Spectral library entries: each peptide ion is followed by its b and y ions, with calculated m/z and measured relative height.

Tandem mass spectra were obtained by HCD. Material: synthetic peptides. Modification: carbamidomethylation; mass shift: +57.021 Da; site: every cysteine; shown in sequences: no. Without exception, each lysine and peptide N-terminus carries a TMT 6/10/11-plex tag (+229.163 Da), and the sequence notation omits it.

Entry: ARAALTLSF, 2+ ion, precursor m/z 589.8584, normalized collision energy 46
166.086 100 y1
253.118 34 y2
300.195 34 b4(2+)
301.207 14 b1
356.737 24 b5(2+)
407.261 32 b6(2+)
457.308 16 b2
463.803 6 b7(2+)
507.319 4 b8(2+)
528.346 12 b3
599.383 30 b4
712.467 32 b5
813.514 36 b6
878.509 2 y8
926.598 4 b7

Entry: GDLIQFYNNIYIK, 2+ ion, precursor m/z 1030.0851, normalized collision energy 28
287.192 7 b1
376.276 100 y1
402.219 63 b2
489.360 34 y2
515.303 29 b3
628.387 76 b4
652.423 60 y3
756.445 53 b5
765.507 11 y4
879.550 12 y5
903.514 39 b6
993.593 30 y6
1066.577 20 b7
1156.656 25 y7
1180.620 10 b8
1294.663 10 b9
1303.725 19 y8
1407.747 15 b10
1431.783 17 y9
1544.867 6 y10
1570.810 10 b11
1657.952 7 y11
1683.894 9 b12

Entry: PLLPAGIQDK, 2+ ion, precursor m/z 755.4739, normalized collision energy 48
327.223 12 b1
376.276 51 y1
440.307 100 b2
491.303 9 y2
553.391 22 b3
619.361 8 y3
650.444 1 b4
721.481 2 b5
732.445 1 y4
778.502 2 b6
789.467 5 y5
860.504 2 y6
957.557 6 y7

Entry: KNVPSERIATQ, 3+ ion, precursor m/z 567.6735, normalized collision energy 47
147.076 58 y1
248.124 18 y2
294.218 38 b1(2+)
351.239 100 b2(2+)
400.773 67 b3(2+)
449.300 5 b4(2+)
492.816 29 b5(2+)
557.337 28 b6(2+)
587.428 13 b1
588.346 17 y5
701.471 22 b2
717.389 4 y6
800.539 9 b3
804.421 9 y7
901.474 51 y8
1000.542 8 y9
1114.585 12 y10

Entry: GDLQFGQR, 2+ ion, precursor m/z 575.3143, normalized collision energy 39
175.119 83 y1
287.192 9 b1
303.178 6 y2
360.199 12 y3
402.219 100 b2
507.267 11 y4
515.303 37 b3
635.326 6 y5
643.361 67 b4
748.410 44 y6
790.430 13 b5
847.451 13 b6
863.437 4 y7
975.510 8 b7